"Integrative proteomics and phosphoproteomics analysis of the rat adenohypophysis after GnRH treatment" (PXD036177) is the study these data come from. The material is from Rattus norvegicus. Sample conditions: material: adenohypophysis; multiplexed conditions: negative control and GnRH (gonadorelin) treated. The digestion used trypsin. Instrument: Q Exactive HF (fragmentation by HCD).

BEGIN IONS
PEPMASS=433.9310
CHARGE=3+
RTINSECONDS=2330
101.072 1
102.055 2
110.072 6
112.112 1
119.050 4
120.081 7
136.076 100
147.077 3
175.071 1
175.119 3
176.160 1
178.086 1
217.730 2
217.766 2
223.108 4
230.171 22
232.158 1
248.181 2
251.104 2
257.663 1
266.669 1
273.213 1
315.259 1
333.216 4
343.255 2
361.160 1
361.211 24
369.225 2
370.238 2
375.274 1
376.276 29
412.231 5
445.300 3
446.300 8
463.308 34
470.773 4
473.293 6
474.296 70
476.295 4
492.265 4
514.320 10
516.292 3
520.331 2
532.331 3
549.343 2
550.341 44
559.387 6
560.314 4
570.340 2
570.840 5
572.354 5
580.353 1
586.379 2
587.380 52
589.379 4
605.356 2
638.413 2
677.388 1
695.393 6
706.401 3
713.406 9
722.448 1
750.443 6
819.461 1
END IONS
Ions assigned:
y1	376.276
y2	463.308
y2++	232.158
y3	550.341
y4	713.406
b1	361.211
b2	474.296
b3	587.380
b4	750.443
y2-H2O	445.300
y3-H2O	532.331
y3-H2O++	266.669
y4-H2O	695.393
b5-H2O	819.461
a1	333.216
a2	446.300
a3	559.387
a4	722.448
internal SS-CO	147.077
internal SS	175.071
internal YS-CO	223.108
internal YS	251.104
imm Y	136.076
intact tag	230.171
Putative peptide: [TMT6plex]-MLIYSSK[TMT6plex], uncertain / [TMT6plex]-MLLYSSK[TMT6plex], uncertain
Leucine and isoleucine cannot be told apart here.
Neutral mass: 1298.771 Da